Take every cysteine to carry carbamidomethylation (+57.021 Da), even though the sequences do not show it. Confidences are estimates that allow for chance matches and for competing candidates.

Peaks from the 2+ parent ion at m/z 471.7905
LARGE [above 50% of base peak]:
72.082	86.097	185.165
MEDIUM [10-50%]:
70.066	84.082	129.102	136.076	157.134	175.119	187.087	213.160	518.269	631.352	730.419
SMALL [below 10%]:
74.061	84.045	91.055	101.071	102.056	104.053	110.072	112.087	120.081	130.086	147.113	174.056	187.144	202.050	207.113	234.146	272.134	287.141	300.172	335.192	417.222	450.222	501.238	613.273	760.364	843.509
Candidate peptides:
1) VLVLTQNR (near certain, 99%)
Modifications: none; Elemental formula: C41H75N13O12; Intensity explained: 67%; Backbone bonds with an ion: 6 of 7; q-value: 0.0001; Residues the ladder does not order: Q6-N7
Matched peaks:
175.119,y1 +R
417.222,y3 +QN
518.269,y4 +T
631.352,y5 +L
730.419,y6 +V
843.509,y7 +L
213.160,b2 +VL
272.134,y2-NH3
501.238,y4-NH3
185.165,a2
72.082,V immonium
74.061,T immonium
84.045,Q-NH3 immonium
86.097,L/I immonium
101.071,Q immonium
112.087,R-NH3 immonium

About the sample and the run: The sample analysed here came from Arabidopsis thaliana. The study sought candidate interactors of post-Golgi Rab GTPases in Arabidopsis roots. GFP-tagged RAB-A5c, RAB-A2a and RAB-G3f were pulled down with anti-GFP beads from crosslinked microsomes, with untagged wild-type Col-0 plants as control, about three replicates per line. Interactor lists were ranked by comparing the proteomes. The sample: strain: Col-0; material: roots; treatment: naphthyl acetic acid; dose: 5 µM; time: 3 days after treatment (17 days growth); medium: 0.3x Murashige and Skoog, 1% sucrose, liquid; extract: anti-GFP co-immunoprecipitation of crosslinked microsomes. Enzyme: trypsin. The peptides were measured on Q Exactive.